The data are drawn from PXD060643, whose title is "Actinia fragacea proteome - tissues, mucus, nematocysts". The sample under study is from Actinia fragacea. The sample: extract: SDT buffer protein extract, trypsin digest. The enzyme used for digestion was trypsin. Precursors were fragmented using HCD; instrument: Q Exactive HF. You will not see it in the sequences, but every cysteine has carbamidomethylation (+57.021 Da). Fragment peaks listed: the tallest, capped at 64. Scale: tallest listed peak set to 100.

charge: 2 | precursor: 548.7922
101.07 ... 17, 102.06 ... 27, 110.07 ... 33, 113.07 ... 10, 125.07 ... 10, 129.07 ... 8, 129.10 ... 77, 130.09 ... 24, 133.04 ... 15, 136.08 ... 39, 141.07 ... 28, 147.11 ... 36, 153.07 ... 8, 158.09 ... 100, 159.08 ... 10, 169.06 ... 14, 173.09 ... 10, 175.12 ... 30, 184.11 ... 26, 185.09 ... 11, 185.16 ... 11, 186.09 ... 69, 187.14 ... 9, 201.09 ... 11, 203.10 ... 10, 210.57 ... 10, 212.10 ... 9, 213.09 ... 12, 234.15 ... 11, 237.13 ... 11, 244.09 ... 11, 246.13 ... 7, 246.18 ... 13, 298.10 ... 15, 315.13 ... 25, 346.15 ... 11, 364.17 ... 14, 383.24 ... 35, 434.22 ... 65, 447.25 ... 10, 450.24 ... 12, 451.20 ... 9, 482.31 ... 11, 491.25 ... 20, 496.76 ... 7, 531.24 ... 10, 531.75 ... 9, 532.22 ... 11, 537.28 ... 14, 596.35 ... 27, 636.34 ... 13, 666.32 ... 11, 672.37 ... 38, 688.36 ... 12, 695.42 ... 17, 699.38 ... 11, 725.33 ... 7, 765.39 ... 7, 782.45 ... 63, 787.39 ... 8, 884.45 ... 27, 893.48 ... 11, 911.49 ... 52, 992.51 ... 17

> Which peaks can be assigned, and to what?
y1 (147.11) | y2 (246.18) | y3 (383.24) | y4 (482.31) | y5 (596.35) | y6 (695.42) | y7 (782.45) | y8 (911.49) | b2 (186.09) | b3 (315.13) | y1-H2O (129.10) | y1-NH3 (130.09) | y8-H2O (893.48) | y8-H2O^2 (447.25) | b2-NH3 (169.06) | b3-NH3 (298.10) | a2 (158.09) | internal AE-CO (173.09) | internal AE (201.09) | internal VH (237.13) | internal VNVH (450.24) | imm E (102.06) | imm H (110.07)

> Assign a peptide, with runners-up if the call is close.
NAESVNVHVK (very strong)